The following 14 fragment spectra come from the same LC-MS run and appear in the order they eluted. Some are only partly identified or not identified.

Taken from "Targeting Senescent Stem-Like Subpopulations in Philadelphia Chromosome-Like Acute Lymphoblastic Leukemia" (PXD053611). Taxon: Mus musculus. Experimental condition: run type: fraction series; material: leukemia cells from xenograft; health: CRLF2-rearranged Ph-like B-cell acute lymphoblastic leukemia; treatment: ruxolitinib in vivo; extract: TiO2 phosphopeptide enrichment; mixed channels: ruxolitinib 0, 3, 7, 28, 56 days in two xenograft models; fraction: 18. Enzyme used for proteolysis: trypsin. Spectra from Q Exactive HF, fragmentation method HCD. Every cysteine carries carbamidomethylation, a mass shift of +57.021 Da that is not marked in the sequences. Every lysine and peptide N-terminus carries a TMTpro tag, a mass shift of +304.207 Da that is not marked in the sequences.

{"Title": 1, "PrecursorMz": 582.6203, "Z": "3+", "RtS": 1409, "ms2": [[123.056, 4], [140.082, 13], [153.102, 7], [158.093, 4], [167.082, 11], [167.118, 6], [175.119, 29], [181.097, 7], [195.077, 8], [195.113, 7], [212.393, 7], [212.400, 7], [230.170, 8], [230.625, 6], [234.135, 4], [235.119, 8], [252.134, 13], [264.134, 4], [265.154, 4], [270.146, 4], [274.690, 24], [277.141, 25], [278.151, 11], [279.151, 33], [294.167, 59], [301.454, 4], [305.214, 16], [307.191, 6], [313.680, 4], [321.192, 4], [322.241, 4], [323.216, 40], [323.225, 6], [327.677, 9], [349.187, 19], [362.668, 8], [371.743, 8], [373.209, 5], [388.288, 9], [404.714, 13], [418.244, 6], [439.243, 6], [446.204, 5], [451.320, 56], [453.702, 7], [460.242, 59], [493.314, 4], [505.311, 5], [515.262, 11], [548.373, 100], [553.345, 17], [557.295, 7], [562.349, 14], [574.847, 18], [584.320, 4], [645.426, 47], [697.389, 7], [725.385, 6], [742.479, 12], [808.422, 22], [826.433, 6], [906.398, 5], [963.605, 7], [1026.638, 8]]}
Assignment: unassigned

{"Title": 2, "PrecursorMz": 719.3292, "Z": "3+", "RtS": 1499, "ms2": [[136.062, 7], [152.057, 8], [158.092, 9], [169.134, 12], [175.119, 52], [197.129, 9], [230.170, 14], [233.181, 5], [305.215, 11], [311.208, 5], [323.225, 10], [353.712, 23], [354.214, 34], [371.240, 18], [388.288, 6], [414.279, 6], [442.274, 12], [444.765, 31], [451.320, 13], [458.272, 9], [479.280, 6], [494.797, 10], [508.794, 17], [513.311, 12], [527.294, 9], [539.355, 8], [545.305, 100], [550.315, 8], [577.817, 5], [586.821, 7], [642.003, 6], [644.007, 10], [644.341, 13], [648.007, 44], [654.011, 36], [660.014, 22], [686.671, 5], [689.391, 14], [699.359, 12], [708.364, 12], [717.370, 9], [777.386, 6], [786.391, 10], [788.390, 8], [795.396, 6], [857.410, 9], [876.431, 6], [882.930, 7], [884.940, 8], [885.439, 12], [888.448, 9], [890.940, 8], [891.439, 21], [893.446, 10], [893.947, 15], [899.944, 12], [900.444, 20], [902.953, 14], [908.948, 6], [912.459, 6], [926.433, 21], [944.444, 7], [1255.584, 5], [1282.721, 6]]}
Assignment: SSARLS[Phospho]QSS[Phospho]QDSSPVR (prob. 85%) / SSARLS[Phospho]QS[Phospho]SQDSSPVR (prob. 10%)
The fragments leave the site open.
Formula: C74[13C]7H141N25[15N]2O37P2; Protein's organism: Mus musculus
Ions assigned for the leading candidate:
175.119 y1
371.240 y3
458.272 y4
545.305 y5
788.390 y7
479.280 b2
550.315 b3
353.712 b4++
158.092 y1-NH3
354.214 y3-NH3
527.294 y5-H2O
857.410 y8-H3PO4
944.444 y9-H3PO4
689.391 b4-NH3
444.765 b6-H3PO4++
508.794 b7-H3PO4++
686.671 parent-H3PO4+++
169.134 int(PV-CO)
197.129 int(PV)
305.215 intact tag

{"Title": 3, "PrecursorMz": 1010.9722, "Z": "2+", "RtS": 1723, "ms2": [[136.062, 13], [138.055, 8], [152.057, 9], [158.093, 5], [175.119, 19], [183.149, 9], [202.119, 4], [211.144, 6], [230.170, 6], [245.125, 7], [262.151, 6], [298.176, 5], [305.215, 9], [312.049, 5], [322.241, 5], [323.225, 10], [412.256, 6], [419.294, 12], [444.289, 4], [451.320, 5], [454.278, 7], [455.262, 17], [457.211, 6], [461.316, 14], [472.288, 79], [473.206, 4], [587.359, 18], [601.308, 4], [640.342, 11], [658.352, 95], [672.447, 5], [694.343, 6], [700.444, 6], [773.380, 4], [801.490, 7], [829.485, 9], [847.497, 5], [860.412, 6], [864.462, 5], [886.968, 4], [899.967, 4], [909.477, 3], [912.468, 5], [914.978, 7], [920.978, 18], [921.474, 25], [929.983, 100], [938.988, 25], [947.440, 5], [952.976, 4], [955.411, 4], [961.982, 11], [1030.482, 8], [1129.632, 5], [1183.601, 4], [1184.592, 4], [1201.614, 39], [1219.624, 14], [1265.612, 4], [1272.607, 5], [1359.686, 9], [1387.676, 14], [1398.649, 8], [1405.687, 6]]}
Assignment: RGS[Phospho]LEM[Oxidation]SSDGEPLSR (prob. 90%) / RGSLEM[Oxidation]S[Phospho]SDGEPLSR (prob. 5%)
The fragments leave the site open.
Formula: C72[13C]7H135N22[15N]2O33PS; Protein's organism: Mus musculus
Ions assigned for the leading candidate:
175.119 y1
262.151 y2
472.288 y4
658.352 y6
773.380 y7
860.412 y8
947.440 y9
461.316 b1
158.093 y1-NH3
245.125 y2-NH3
454.278 y4-H2O
455.262 y4-NH3
640.342 y6-H2O
1030.482 y10-CH4SO
1272.607 y12-CH4SO
587.359 b3-H3PO4
700.444 b4-H3PO4
829.485 b5-H3PO4
1265.612 b9-H3PO4
961.982 parent-H3PO4++
183.149 int(PL-CO)
211.144 int(PL)
298.176 int(PLS)
305.215 intact tag

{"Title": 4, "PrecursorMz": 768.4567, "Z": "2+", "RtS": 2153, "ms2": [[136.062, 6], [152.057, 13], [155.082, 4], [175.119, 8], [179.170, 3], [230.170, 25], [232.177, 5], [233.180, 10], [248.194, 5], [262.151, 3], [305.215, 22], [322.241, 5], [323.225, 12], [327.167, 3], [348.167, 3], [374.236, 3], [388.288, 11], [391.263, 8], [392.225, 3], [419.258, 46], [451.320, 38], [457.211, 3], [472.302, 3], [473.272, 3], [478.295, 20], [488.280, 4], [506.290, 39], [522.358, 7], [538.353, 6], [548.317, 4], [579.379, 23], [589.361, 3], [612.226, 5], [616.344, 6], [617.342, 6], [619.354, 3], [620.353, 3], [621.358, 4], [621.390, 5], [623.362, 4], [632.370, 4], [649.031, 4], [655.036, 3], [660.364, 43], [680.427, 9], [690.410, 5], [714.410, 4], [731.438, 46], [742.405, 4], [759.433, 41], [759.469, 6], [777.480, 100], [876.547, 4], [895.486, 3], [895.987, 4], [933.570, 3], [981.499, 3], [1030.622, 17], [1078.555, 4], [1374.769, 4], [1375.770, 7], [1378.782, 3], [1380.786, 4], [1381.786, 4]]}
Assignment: SNSIGPPGAK (prob. 55%) / something unlisted (prob. 45%)
Ions assigned:
451.320 y1
522.358 y2
579.379 y3
472.302 y7++
1030.622 y8
506.290 b2
488.280 b2-H2O
478.295 a2
305.215 intact tag

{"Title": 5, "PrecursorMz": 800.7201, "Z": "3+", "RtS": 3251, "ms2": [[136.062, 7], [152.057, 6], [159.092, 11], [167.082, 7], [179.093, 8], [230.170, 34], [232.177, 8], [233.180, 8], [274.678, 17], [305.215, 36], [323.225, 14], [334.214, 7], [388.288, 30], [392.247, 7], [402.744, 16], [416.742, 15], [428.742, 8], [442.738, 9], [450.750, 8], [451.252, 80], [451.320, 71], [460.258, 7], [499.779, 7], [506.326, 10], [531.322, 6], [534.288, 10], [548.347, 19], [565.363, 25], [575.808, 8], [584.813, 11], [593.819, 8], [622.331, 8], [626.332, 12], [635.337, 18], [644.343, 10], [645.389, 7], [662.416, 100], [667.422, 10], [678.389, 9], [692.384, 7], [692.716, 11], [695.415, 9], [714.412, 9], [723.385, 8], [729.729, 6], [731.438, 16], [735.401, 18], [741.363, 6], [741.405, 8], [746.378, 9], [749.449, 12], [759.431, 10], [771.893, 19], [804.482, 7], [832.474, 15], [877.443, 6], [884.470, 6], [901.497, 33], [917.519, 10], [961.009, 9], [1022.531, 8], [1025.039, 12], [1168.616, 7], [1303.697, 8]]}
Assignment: SRFHS[Phospho]PSTTWS[Phospho]PNK (prob. 98%)
Formula: C88[13C]14H158N24[15N]4O34P2; Protein's organism: Mus musculus
Ions assigned:
451.320 y1
565.363 y2
662.416 y3
392.247 b1
548.347 b2
274.678 b2++
695.415 b3
832.474 b4
416.742 b4++
645.389 y3-NH3
731.438 y4-H3PO4
917.519 y5-H3PO4
1303.697 y9-H3PO4
531.322 b2-NH3
678.389 b3-NH3
901.497 b5-H3PO4
451.252 b5-H3PO4++
499.779 b6-H3PO4++
593.819 b8-H3PO4++
644.343 b9-H3PO4++
667.422 a3
804.482 a4
159.092 imm(W)
305.215 intact tag

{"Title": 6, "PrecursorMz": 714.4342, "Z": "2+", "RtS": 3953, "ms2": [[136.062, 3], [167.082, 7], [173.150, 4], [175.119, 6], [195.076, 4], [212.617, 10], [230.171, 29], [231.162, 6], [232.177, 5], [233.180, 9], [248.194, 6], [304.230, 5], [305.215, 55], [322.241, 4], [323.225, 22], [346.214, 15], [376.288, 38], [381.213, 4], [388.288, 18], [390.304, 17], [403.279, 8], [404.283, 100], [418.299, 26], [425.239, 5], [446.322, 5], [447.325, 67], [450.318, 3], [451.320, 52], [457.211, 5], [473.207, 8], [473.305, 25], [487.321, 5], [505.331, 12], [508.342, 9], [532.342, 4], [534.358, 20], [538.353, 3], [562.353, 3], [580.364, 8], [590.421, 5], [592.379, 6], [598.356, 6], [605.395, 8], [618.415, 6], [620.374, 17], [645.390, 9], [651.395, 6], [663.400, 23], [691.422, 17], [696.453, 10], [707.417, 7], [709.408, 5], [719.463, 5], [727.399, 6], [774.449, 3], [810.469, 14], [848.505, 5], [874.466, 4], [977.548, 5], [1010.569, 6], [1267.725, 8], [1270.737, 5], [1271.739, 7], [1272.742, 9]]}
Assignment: LSLTEEK (prob. 85%) / something unlisted (prob. 15%)
Formula: C51[13C]14H112N10[15N]4O20; Protein's organism: Mus musculus
Ions assigned:
451.320 y1
580.364 y2
709.408 y3
1010.569 y6
418.299 b1
505.331 b2
618.415 b3
719.463 b4
848.505 b5
977.548 b6
562.353 y2-H2O
487.321 b2-H2O
390.304 a1
590.421 a3
305.215 intact tag

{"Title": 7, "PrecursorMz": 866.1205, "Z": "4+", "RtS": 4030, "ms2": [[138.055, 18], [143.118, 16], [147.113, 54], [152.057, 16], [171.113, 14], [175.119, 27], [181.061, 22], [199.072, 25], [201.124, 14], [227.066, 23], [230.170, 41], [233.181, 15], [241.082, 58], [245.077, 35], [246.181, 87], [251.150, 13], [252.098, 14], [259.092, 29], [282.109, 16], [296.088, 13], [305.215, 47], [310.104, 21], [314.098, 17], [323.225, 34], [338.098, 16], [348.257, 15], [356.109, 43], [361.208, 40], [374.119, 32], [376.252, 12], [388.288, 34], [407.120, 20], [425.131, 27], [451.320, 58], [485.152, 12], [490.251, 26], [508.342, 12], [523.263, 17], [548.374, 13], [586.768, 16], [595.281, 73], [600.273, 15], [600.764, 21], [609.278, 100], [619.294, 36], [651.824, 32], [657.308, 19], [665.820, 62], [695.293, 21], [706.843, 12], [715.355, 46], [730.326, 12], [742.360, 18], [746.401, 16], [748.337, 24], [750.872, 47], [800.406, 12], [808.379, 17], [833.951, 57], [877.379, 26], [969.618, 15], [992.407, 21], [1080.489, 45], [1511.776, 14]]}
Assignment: not identified

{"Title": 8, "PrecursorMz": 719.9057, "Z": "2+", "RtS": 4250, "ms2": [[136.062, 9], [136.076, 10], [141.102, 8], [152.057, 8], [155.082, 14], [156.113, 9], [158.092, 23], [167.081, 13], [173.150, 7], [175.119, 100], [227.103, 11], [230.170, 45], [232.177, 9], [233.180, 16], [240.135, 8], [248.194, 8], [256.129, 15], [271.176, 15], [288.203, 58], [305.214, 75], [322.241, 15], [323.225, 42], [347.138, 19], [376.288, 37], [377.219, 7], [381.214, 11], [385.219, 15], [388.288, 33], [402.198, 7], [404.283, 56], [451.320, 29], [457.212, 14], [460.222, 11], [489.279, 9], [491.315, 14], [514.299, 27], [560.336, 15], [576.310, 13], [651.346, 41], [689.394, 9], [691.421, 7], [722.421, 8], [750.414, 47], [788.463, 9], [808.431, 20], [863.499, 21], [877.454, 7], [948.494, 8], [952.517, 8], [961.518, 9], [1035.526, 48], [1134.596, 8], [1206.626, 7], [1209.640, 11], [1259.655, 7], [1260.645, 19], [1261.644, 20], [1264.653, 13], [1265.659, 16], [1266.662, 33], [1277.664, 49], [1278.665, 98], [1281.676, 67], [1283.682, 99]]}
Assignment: VSCVLSSNLR (prob. 99%)
Formula: C54[13C]7H108N16[15N]2O19S; Protein's organism: Mus musculus
Ions assigned:
175.119 y1
288.203 y2
489.279 y4
576.310 y5
689.394 y6
788.463 y7
948.494 y8
1035.526 y9
404.283 b1
491.315 b2
651.346 b3
750.414 b4
863.499 b5
158.092 y1-NH3
271.176 y2-NH3
385.219 y3-NH3
376.288 a1
722.421 a4
347.138 int(SCV)
402.198 int(LSSN)
460.222 int(SCVL)
305.214 intact tag

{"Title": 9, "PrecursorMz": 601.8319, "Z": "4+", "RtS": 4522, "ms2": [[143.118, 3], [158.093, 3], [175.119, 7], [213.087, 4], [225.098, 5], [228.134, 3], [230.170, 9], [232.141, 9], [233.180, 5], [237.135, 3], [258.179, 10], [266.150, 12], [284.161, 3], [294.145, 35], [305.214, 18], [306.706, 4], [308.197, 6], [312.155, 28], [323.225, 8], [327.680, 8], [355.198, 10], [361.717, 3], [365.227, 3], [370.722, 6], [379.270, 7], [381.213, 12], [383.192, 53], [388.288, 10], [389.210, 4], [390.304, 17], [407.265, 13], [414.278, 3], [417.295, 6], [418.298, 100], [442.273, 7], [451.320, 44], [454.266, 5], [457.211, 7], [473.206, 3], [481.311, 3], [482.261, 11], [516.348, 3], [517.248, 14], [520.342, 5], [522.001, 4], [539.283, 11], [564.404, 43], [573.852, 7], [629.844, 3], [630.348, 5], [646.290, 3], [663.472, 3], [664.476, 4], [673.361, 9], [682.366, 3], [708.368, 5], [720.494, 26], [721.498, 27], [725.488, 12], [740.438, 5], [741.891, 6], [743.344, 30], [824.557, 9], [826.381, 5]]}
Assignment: IPPLVHSKT[Phospho]PEGNNGR (prob. 95%)
Formula: C90[13C]14H173N26[15N]4O32P; Protein's organism: Mus musculus
Ions assigned:
175.119 y1
232.141 y2
517.248 y5
646.290 y6
743.344 y7
418.298 b1
725.488 b4
824.557 b5
481.311 b6++
158.093 y1-NH3
826.381 y8-H3PO4
629.844 y9-H3PO4++
673.361 y10-H3PO4++
741.891 y11-H3PO4++
390.304 a1
308.197 int(PPL)
407.265 int(PPLV)
305.214 intact tag
630.348 y9-H3PO4++ M+1

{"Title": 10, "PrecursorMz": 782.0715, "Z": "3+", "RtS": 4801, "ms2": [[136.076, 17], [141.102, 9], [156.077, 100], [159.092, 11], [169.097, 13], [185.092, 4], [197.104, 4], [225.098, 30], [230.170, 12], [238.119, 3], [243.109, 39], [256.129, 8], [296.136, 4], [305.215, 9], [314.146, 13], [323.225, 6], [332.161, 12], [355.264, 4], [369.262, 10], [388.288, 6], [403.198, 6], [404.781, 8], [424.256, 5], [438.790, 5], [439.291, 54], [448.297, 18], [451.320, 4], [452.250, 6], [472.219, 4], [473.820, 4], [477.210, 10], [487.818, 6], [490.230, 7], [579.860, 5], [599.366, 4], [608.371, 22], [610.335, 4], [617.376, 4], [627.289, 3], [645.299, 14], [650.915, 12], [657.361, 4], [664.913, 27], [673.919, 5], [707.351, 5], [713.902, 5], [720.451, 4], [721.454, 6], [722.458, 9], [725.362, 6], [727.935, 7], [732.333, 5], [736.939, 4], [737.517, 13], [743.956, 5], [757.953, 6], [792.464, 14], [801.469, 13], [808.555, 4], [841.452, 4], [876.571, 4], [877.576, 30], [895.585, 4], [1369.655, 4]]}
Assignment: KAS[Phospho]PPSGLWSPAYASH (prob. 98%)
Formula: C92[13C]14H161N22[15N]4O31P; Protein's organism: Mus musculus
Ions assigned:
156.077 y1
243.109 y2
314.146 y3
477.210 y4
645.299 y6
732.333 y7
1369.655 y13
737.517 b1
369.262 b1++
808.555 b2
404.781 b2++
657.361 b7++
713.902 b8++
225.098 y2-H2O
296.136 y3-H2O
627.289 y6-H2O
877.576 b3-H3PO4
439.291 b3-H3PO4++
487.818 b4-H3PO4++
579.860 b6-H3PO4++
608.371 b7-H3PO4++
664.913 b8-H3PO4++
757.953 b9-H3PO4++
801.469 b10-H3PO4++
841.452 b10-H2O++
141.102 int(PA-CO)
169.097 int(PA)
185.092 int(PS)
238.119 int(SPA-H2O)
256.129 int(SPA)
332.161 int(PAY)
403.198 int(PAYA)
452.250 int(PPSGL)
490.230 int(PAYAS)
136.076 imm(Y)
159.092 imm(W)
305.215 intact tag

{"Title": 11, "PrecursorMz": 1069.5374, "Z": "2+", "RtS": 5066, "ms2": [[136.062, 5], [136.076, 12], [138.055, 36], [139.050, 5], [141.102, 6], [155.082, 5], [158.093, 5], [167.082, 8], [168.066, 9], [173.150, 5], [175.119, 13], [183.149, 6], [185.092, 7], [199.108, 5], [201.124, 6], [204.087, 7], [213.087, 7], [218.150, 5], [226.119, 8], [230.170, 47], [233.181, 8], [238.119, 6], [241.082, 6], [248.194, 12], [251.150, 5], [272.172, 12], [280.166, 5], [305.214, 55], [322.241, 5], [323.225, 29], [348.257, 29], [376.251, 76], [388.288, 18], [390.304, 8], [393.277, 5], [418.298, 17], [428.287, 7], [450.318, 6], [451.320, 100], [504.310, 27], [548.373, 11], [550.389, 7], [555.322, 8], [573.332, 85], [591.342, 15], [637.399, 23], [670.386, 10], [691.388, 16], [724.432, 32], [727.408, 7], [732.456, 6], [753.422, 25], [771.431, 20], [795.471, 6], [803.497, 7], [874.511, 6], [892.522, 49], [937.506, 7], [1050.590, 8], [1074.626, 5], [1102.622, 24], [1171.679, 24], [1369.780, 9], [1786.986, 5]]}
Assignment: AQS[Phospho]PTPS[Phospho]LPASWK (prob. 60%) / AQSPT[Phospho]PS[Phospho]LPASWK (prob. 40%)
The fragments leave the site open.
Protein's organism: Mus musculus
Ions assigned for the leading candidate:
451.320 y1
637.399 y2
724.432 y3
795.471 y4
892.522 y5
376.251 b1
504.310 b2
874.511 y5-H2O
1074.626 y7-H3PO4
1171.679 y8-H3PO4
1369.780 y10-H3PO4
573.332 b3-H3PO4
670.386 b4-H3PO4
771.431 b5-H3PO4
348.257 a1
199.108 int(PT)
305.214 intact tag

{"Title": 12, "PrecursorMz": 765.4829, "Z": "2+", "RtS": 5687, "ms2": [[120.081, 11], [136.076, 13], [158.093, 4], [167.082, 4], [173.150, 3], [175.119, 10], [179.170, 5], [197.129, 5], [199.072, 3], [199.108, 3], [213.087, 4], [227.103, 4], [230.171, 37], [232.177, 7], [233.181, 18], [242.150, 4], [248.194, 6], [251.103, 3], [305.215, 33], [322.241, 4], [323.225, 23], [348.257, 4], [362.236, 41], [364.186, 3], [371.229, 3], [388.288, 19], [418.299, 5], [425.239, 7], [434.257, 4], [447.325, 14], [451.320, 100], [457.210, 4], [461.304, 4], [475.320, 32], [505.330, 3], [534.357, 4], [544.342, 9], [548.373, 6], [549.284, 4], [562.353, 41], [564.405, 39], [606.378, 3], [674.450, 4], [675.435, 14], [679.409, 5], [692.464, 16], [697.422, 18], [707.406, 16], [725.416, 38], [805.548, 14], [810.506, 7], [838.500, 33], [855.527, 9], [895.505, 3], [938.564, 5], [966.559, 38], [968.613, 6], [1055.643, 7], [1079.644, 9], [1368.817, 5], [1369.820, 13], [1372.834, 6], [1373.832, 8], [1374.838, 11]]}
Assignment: GLSYLQLK (prob. 99%)
Formula: C59[13C]14H122N12[15N]4O18; Protein's organism: Mus musculus
Ions assigned:
451.320 y1
564.405 y2
692.464 y3
805.548 y4
968.613 y5
1055.643 y6
362.236 b1
475.320 b2
562.353 b3
725.416 b4
838.500 b5
966.559 b6
1079.644 b7
674.450 y3-H2O
675.435 y3-NH3
544.342 b3-H2O
707.406 b4-H2O
447.325 a2
534.357 a3
697.422 a4
810.506 a5
938.564 a6
242.150 int(LQ)
251.103 int(SY)
364.186 int(LSY)
136.076 imm(Y)
305.215 intact tag

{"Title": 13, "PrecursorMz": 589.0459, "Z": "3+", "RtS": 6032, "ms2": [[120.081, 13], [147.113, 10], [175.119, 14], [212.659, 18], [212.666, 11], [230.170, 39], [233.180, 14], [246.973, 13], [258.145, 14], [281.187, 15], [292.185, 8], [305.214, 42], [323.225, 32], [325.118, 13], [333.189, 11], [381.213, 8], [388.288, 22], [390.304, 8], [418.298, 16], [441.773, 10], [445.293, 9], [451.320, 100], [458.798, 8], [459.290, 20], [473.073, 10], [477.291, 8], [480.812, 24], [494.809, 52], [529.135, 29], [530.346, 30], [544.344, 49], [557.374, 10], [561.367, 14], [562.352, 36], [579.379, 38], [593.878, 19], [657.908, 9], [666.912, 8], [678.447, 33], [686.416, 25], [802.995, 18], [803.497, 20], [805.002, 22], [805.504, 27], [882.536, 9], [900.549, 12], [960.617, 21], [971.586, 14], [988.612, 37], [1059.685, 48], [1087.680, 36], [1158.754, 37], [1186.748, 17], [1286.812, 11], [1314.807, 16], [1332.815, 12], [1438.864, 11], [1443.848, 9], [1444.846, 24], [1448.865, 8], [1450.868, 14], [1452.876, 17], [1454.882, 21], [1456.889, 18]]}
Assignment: IRELTAVVQK (prob. 99%)
Formula: C67[13C]14H143N17[15N]4O21; Protein's organism: Mus musculus
Ions assigned:
451.320 y1
579.379 y2
678.447 y3
418.298 b1
459.290 b5++
988.612 b6
494.809 b6++
1087.680 b7
544.344 b7++
1186.748 b8
593.878 b8++
1314.807 b9
657.908 b9++
561.367 y2-H2O
562.352 y2-NH3
557.374 b2-NH3
686.416 b3-NH3
900.549 b5-NH3
971.586 b6-NH3
390.304 a1
960.617 a6
1059.685 a7
1158.754 a8
1286.812 a9
305.214 intact tag

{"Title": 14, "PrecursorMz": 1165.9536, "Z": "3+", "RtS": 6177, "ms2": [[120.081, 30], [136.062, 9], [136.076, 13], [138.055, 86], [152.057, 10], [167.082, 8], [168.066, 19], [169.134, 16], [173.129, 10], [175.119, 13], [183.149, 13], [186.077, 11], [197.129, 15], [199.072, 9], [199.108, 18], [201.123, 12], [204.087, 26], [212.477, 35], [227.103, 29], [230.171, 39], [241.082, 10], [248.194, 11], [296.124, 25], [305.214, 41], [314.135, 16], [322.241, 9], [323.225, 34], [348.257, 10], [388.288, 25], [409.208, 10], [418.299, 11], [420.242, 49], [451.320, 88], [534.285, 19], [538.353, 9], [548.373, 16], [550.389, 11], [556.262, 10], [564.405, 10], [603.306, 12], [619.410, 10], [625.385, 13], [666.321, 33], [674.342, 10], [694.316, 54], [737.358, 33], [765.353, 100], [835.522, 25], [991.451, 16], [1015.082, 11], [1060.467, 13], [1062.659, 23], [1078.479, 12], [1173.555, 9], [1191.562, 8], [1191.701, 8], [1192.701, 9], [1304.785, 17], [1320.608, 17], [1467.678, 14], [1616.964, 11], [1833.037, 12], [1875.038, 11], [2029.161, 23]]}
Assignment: DNCAPESIEFPVSEAQILEARPLSSK (prob. 99%)
Formula: C140[13C]14H249N35[15N]4O50S; Protein's organism: Mus musculus
Ions assigned:
451.320 y1
538.353 y2
625.385 y3
835.522 y5
1062.659 y7
1191.701 y8
1304.785 y9
1616.964 y12
1833.037 y14
2029.161 y16
1015.082 y16++
420.242 b1
534.285 b2
694.316 b3
765.353 b4
991.451 b6
1078.479 b7
1191.562 b8
1320.608 b9
1467.678 b10
1060.467 b7-H2O
1173.555 b8-H2O
666.321 a3
737.358 a4
169.134 int(PV-CO)
173.129 int(SI-CO)
197.129 int(PV)
199.108 int(PE-CO)
201.123 int(SI)
227.103 int(PE)
296.124 int(PES-H2O)
314.135 int(PES)
556.262 int(PESIE)
120.081 imm(F)
305.214 intact tag
1192.701 y8 M+1